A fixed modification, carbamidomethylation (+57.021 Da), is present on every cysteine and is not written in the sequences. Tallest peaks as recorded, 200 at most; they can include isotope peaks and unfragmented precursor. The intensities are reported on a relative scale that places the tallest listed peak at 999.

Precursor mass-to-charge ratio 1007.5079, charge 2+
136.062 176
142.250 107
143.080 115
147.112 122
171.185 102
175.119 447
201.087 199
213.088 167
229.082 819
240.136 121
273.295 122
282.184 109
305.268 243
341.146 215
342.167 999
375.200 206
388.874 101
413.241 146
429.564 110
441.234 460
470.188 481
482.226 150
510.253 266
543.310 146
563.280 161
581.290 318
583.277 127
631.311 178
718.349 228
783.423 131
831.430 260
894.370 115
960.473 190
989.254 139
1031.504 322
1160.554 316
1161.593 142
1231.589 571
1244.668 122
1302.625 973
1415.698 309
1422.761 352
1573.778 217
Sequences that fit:
1) (+42.01)-GELVSAIAAEAELSNAAAER (prob. 0.85)
Modified residues: acetylation on the N-terminus
Formula: C84H140N24O33
Mass error: -0.1 ppm
Explained intensity: 68%
Bonds covered: 14 of 19
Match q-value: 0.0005
Protein: DNA-binding protein HU family (hupB3, Q0K1U9)
Organism: Cupriavidus necator
Order not shown by the fragments: G1-E2, S5-A6, N15-A17, A18-E19
Fragment matches:
mz,ion
143.08,internal-AA
175.12,y1
201.09,a2
229.08,b2
342.17,b3
375.20,y3
413.24,a4
441.23,b4
510.25,b5-H2O
581.29,b6-H2O
631.31,y6
718.35,y7
783.42,b8
831.43,y8
960.47,y9
1031.50,y10
1160.55,y11
1231.59,y12
1302.63,y13
1415.70,y14
1573.78,y16

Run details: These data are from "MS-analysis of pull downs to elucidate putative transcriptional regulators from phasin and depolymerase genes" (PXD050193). Source species: Cupriavidus necator H16. Sample details: strain: Re2058/pCB113 (derived from H16); material: promoter pull-down eluate from crude protein extract; medium: mineral salts medium with canola oil and urea; treatment: promoter DNA pull-down. Peptides were produced with trypsin as the protease. The instrument used was Q Exactive HF. Fragment m/z values are singly charged equivalents where a charge could be assigned, and as recorded otherwise.